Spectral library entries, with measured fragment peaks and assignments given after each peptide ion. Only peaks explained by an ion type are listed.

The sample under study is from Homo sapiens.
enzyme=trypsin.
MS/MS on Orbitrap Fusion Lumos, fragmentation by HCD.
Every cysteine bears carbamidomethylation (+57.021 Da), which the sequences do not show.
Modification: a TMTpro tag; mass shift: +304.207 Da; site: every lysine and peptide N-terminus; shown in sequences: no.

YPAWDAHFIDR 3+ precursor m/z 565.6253
468.278; I=100 <b(1)>
550.297; I=59 <y(4)>
159.092; I=56 <imm W>
636.367; I=46 <b(3)>
110.071; I=43 <imm H>
175.119; I=39 <y(1)>
758.393; I=27 <y(6)>
873.420; I=23 <y(7)>
344.182; I=23 <y(5)^2+>
1228.591; I=23 <y(10) 13C>
687.356; I=23 <y(5)>
136.076; I=19 <imm Y>
403.230; I=19 <y(3)>
1227.587; I=17 <y(10)>
937.473; I=15 <b(5)>
440.283; I=14 <a(1)>
209.103; I=13 <internal AH>
305.214; I=11 <whole tag>
608.373; I=11 <a(3)>
1060.501; I=11 <y(8) 13C>
120.081; I=10 <imm F>
1008.509; I=10 <b(6)>
470.203; I=9 <internal PAWD>
1059.498; I=9 <y(8)>
285.134; I=8 <internal HF>
379.701; I=7 <y(6)^2+>
273.119; I=6 <y(2)-NH3>
181.108; I=6 <internal AH-CO>
356.172; I=6 <internal AHF>
290.145; I=5 <y(2)>
257.140; I=5 <internal HF-CO>
1131.537; I=5 <y(9) 13C>
324.130; I=5 <internal DAH>
302.113; I=5 <internal WD>
513.245; I=4 <internal HFID>
1130.535; I=4 <y(9)>
521.741; I=4 <y(8)-NH3^2+>
158.092; I=4 <y(1)-NH3>
Chance of being right: 0.99